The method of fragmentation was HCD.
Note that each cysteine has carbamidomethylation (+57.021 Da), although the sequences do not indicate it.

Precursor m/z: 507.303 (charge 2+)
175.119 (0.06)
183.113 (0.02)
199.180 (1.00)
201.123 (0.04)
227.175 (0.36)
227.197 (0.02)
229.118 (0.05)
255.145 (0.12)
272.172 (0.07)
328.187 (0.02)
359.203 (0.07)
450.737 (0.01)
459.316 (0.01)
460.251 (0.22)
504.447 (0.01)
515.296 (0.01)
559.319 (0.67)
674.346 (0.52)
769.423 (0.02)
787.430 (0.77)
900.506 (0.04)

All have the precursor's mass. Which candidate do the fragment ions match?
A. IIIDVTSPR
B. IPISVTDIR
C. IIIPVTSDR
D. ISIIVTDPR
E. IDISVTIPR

A. b and y ions matched in the spectrum: 9 for A, 2 for B, 5 for C, 4 for D and 4 for E.

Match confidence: secure, 99%
Interpreted peaks:
175.119  y1+
183.113  int. VT-H2O
199.180  a2+
201.123  int. VT
227.175  b2+
229.118  int. ID
255.145  y2-NH3+
272.172  y2+
328.187  int. IDV
359.203  y3+
460.251  y4+
559.319  y5+
674.346  y6+
769.423  y7-H2O+
787.430  y7+
900.506  y8+